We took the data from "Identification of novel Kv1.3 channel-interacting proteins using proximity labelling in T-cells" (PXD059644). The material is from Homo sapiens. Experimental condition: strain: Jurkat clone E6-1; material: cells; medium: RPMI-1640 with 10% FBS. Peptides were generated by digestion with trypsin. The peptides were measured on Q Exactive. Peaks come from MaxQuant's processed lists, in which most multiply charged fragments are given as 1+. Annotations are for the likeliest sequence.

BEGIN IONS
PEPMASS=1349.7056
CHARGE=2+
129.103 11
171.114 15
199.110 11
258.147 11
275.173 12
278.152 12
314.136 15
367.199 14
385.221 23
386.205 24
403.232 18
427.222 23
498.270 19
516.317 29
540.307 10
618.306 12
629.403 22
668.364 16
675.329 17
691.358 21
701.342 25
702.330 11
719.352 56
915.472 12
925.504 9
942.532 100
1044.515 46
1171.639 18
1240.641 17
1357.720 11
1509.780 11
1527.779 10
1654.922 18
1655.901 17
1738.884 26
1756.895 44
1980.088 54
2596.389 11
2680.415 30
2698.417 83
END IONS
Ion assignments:
ion	m/z
y8	942.53
parent	2698.42
b7	719.35
y18	1980.09
b10	1044.52
b17	1756.90
y4	516.32
b17-18	1738.88
b7-18	701.34
y3-17	386.21
internal EPVT	427.22
y3-18	385.22
y5	629.40
a7	691.36
y15	1654.92
y10	1171.64
y3	403.23
b12	1240.64
internal PSELLQ	668.36
internal PSE	314.14
a2	171.11
internal PPTA	367.20
b3-18	278.15
b9	915.47
internal PPTANH	618.31
y2	275.17
b2	199.11
y2-17	258.15
b15-18	1509.78
b7-17	702.33
y1-18	129.10
internal PSELL	540.31
b15	1527.78
y8-17	925.50
Sequence: TPPTANHPVEPVTSVTQPSELLQQK
P(correct): 99%
Modifications: none
Calculated mass: 2697.3974 Da
Error: -0.3 ppm
Bonds covered: 11 of 24
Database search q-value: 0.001
Protein match: Protein transport protein Sec24B (SEC24B, O95487)
Residues whose order the peaks leave open: T1-P2, P3-H7, P8-V9, P11-V12, T13-V15, T16-Q17, P18-E20, Q24-K25